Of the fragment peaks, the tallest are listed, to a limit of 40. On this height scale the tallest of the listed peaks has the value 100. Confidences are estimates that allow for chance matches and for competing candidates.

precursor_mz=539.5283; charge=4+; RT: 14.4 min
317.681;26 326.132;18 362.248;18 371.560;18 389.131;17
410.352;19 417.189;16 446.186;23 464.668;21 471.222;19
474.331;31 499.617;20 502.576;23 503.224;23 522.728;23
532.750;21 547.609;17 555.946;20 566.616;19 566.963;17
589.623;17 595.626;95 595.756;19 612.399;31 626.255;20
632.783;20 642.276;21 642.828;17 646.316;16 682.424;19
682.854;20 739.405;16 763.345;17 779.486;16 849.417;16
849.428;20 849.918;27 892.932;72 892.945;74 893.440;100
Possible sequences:
1) SVALSGTNHEHDQPAHLTLK | strong, 90%
Mods: none
Molecular formula: C92H147N29O31
Monoisotopic mass: 2154.0818 Da
Mass error: +1.1 ppm
Share of listed intensity explained: 39%
Cleavages seen: 6 of 19
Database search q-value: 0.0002
Protein: Electron transfer flavoprotein-ubiquinone oxidoreductase, mitochondrial (Etfdh, Q921G7)
Residues: 520-539
Protein's organism: Mus musculus
Neutral mass: 2154.084 Da
Residues whose order the peaks leave open: S1-L4, T7-Q13, A15-H16, L17-K20
Annotated peaks: 474.331 is y4 | 547.609 is y14^3+ | 566.616 is y15^3+ | 595.626 is y16^3+ | 682.424 is y6 | 779.486 is y7 | 849.417 is y15^2+ | 849.918 is y15^2+ isotope | 892.932 is y16^2+ | 893.440 is y16^2+ isotope

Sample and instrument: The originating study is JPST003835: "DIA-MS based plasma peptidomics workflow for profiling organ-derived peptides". This sample is of Mus musculus origin. The sample: material: kidney; extract: endogenous peptide extract. These peptides were analyzed without prior protease digestion. Mass spectrometer: timsTOF HT.